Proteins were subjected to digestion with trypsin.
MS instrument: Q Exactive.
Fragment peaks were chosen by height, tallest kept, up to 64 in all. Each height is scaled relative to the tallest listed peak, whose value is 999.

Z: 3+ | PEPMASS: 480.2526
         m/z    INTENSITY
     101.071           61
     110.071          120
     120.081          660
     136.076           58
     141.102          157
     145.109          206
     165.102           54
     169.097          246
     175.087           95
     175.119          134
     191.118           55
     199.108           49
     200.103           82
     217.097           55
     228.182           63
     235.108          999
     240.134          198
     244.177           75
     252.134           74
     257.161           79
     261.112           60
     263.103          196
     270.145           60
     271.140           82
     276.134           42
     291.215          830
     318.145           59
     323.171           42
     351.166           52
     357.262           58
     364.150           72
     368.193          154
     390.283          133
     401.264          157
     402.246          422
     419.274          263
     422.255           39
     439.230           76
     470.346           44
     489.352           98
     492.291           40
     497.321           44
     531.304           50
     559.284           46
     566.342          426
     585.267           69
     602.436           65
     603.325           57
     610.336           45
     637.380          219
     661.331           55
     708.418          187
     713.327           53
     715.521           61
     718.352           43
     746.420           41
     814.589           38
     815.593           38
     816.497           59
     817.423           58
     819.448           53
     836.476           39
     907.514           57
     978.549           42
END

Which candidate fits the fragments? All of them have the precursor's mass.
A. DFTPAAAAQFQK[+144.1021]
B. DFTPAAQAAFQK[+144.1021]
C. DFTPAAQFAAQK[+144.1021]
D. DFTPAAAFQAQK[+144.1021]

B
Match counts for b and y ions: 8 for A, 10 for B, 8 for C and 7 for D.

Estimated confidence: near certain
Peak labels: 235.108 a2, 291.215 y1, 120.081 immonium F, 566.342 y3, 402.246 y2-NH3, 419.274 y2, 169.097 int(PA), 637.380 y4, 145.109 whole tag, 240.134 int(PAA), 263.103 b2, 708.418 y5, 401.264 y2-H2O, 141.102 int(PA-CO), 368.193 int(PAAQ), 271.140 int(AAQ), 200.103 int(AQ), 439.230 int(PAAQA), 252.134 int(TPA-H2O), 364.150 b3, 585.267 b6-H2O, 101.071 immonium Q, 270.145 int(TPA), 907.514 y7, 819.448 y6-NH3, 713.327 b7-H2O, 199.108 int(TP), 276.134 int(FQ), 978.549 y8, 836.476 y6